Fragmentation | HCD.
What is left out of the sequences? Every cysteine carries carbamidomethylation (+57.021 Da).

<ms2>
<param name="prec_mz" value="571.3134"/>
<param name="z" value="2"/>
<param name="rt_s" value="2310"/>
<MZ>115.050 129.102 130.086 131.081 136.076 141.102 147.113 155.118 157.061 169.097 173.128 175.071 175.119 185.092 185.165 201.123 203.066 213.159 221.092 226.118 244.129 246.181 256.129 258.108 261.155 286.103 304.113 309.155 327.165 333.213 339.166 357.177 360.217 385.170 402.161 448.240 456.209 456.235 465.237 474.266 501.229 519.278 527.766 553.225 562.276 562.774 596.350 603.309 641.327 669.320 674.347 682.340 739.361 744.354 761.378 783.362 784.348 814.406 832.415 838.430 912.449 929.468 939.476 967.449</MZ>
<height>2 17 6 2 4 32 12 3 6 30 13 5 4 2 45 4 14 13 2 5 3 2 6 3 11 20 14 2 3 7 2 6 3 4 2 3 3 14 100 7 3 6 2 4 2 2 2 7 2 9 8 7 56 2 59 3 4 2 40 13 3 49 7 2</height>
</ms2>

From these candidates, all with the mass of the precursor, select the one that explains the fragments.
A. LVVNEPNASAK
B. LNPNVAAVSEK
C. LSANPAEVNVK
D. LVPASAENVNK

It's D: LVPASAENVNK. The b and y ions that match come to 4 for A, 1 for B, 3 for C and 10 for D.

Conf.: 0.99
Annotation: 147.11 y1, 261.16 y2, 474.27 y4, 603.31 y5, 674.35 y6, 761.38 y7, 832.42 y8, 929.47 y9, 465.24 y9 2+, 213.16 b2, 129.10 y1-H2O, 130.09 y1-NH3, 244.13 y2-NH3, 744.35 y7-NH3, 814.41 y8-H2O, 912.45 y9-NH3, 456.24 y9-H2O 2+, 185.17 a2, 141.10 int. PA-CO, 169.10 int. PA, 256.13 int. PAS, 327.17 int. PASA, 402.16 int. SAEN, 456.21 int. PASAE